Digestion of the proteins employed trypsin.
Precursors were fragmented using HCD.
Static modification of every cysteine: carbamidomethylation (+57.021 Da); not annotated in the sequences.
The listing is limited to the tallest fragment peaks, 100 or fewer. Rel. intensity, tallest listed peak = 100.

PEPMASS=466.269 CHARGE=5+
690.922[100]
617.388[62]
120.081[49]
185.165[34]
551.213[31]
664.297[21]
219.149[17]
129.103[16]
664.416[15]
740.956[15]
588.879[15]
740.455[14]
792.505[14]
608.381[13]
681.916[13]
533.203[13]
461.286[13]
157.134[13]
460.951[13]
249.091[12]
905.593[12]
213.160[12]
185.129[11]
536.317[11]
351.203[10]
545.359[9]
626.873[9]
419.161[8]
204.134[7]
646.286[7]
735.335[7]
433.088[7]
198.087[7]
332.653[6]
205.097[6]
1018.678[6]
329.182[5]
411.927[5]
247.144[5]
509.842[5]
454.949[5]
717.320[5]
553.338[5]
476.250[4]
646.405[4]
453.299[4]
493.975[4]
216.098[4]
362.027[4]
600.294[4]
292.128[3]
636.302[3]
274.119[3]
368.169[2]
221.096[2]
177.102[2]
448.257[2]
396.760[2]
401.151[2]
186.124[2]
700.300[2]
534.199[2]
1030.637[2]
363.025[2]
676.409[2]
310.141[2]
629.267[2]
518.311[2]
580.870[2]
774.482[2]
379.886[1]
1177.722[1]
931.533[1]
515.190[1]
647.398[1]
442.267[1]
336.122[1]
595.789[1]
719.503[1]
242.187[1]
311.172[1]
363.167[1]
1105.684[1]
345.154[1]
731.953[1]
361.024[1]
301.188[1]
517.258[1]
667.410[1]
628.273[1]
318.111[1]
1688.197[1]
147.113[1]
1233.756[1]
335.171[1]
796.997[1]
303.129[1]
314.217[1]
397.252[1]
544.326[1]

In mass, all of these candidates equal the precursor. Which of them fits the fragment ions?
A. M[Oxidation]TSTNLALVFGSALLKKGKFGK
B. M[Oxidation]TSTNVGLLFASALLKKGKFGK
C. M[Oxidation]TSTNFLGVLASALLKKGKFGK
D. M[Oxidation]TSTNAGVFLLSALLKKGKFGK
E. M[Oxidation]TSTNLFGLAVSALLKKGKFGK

Option: A; peptide: M[Oxidation]TSTNLALVFGSALLKKGKFGK. Matched b and y ions stand at 26 for A, 16 for B, 16 for C, 16 for D and 17 for E.

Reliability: high, 99%
Fragment assignments: 120.081 = imm F, 129.103 = y1-H2O, 147.113 = y1, 157.134 = int. LA-CO, 177.102 = int. FG-CO, 185.129 = int. LA, 185.165 = int. LV-CO, 186.124 = y2-H2O, 198.087 = int. TN-H2O, 204.134 = y2, 205.097 = int. FG, 213.160 = int. LV, 216.098 = int. TN, 219.149 = int. VF-CO, 221.096 = a2, 242.187 = int. LK, 247.144 = int. VF, 249.091 = b2, 274.119 = int. FGS-H2O, 292.128 = int. FGS, 303.129 = int. STN, 311.172 = int. TNL-H2O, 314.217 = int. KKG, 318.111 = b3-H2O, 329.182 = int. TNL, 336.122 = b3, 351.203 = y3, 363.167 = int. FGSA, 396.760 = y7^2, 411.927 = y12^3, 419.161 = b4-H2O, 453.299 = y8^2, 460.951 = y13^3, 461.286 = y4-H2O, 493.975 = y14^3, 509.842 = y9^2, 533.203 = b5-H2O, 536.317 = y5, 545.359 = y10^2, 551.213 = b5, 588.879 = y11^2, 608.381 = y12-H2O^2, 617.388 = y12^2, 636.302 = a6, 646.286 = b6-H2O, 664.297 = b6, 664.416 = y6, 681.916 = y13-H2O^2, 690.922 = y13^2, 717.320 = b7-H2O, 735.335 = b7, 740.455 = y14^2, 740.956 = y14^2 iso1, 792.505 = y7, 796.997 = y15^2, 905.593 = y8, 1018.678 = y9, 1233.756 = y12